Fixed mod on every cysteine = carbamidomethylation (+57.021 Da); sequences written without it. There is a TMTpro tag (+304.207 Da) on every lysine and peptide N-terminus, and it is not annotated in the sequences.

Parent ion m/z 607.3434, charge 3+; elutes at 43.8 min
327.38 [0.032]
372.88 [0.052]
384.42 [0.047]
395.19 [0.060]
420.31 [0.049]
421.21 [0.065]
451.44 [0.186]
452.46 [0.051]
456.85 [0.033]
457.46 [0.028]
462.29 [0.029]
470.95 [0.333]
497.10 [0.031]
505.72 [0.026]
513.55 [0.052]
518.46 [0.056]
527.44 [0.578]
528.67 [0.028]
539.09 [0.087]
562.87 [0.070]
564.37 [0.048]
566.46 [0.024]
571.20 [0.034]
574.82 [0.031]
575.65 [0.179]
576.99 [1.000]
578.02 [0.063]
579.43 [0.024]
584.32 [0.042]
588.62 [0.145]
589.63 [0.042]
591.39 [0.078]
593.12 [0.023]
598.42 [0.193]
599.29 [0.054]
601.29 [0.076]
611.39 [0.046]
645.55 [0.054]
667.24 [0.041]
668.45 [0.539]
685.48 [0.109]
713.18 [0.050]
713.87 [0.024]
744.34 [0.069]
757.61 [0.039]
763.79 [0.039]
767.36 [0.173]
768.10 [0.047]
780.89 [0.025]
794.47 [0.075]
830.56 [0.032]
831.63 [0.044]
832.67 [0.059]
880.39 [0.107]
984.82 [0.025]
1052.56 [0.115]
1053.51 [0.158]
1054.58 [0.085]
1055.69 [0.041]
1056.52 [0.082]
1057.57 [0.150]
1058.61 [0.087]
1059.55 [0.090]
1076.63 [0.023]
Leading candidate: HAACPVLVGCK
Assignment confidence: 99%
Calculated monoisotopic mass: 1819.0094 Da | Precursor error: -0.6 ppm | Intensity explained: 59% | Backbone bonds with an ion: 8 of 10 | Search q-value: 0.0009 | From protein: Prolyl 4-hydroxylase subunit alpha-2 (P4HA2, O15460) | Residues: 501-511 | Measured neutral mass: 1819.008 Da | Order not shown by the fragments: H1-A3
Peak assignments: 451.44 (y1); 611.39 (y2); 668.45 (y3); 767.36 (y4); 880.39 (y5); 1076.63 (y7); 539.09 (y7 2+); 584.32 (b3); 744.34 (b4); 421.21 (b5 2+); 470.95 (b6 2+); 1053.51 (b7); 527.44 (b7 2+); 576.99 (b8 2+); 685.48 (b10 2+); 1059.55 (y7-NH3); 452.46 (y1 isotope); 1054.58 (b7 isotope)

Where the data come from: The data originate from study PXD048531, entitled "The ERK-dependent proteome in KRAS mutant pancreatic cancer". The sample was obtained from Homo sapiens. Urea lysis, reduction/alkylation, LysC/trypsin digestion, TMTpro 16-plex labelling, high-pH RP fractionation (24 proteome fractions; Fe-NTA then TiO2 phosphoenrichment), nanoLC C18 120 min on Orbitrap Fusion Lumos, SPS-MS3 for proteome, HCD MS2 for phosphoproteome. The sample: material: cultured cells; health: pancreatic ductal adenocarcinoma (KRAS mutant); extract: total peptides (global proteome); multiplexed conditions: SCH772984 1 uM vs vehicle (DMSO), 1 h and 24 h; fraction: 15. Digestion of the proteins employed trypsin. How were the spectra acquired? On Orbitrap Fusion Lumos, using CID. Fragment masses are of low resolution, good to about 0.5 m/z.